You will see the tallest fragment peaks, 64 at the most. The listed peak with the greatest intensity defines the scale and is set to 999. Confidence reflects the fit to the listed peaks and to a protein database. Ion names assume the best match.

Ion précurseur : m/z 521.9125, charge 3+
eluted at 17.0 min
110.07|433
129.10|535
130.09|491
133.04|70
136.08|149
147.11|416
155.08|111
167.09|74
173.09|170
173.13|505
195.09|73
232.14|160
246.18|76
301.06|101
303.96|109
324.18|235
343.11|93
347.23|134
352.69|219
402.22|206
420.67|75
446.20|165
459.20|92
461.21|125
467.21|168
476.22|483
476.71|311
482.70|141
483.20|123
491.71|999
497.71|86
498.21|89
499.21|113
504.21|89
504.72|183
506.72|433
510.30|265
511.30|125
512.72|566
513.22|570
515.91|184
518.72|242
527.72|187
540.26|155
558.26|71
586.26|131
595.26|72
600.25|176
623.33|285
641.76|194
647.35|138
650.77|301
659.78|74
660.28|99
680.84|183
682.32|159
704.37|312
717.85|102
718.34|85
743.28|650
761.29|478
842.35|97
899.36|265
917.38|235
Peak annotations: 147.11: y1, 246.18: y2, 347.23: y3, 647.35: y5, 324.18: y5++, 704.37: y6, 352.69: y6++, 402.22: y7++, 682.32: y11++, 717.85: y12++, 761.29: b6, 917.38: b8, 527.72: b9++, 659.78: b11++, 129.10: y1-H2O, 130.09: y1-NH3, 343.11: b3-H2O, 499.21: b4-H2O, 743.28: b6-H2O, 842.35: b7-H2O, 899.36: b8-H2O, 518.72: b9-H2O++, 600.25: b10-H2O++, 650.77: b11-H2O++, 173.09: a2, 515.91: parent-H2O+++, 167.09: int GH-CO, 195.09: int GH, 459.20: int GHYT, 110.07: immonium H, 133.04: immonium C(cam), 136.08: immonium Y, 660.28: b11++ isotope
Assignment: EAC[Carbamidomethyl]REDVGHYTVK
Confidence in the match: 99%
Elemental formula: C65H102N20O23S
Theoretical neutral mass: 1562.7147 Da
Measured neutral mass: 1562.716 Da
Order taken from the database: C3-D6

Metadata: Sample: Mus musculus. The proteins were cleaved with trypsin. The spectra come from Q Exactive HF, and fragmentation was by HCD.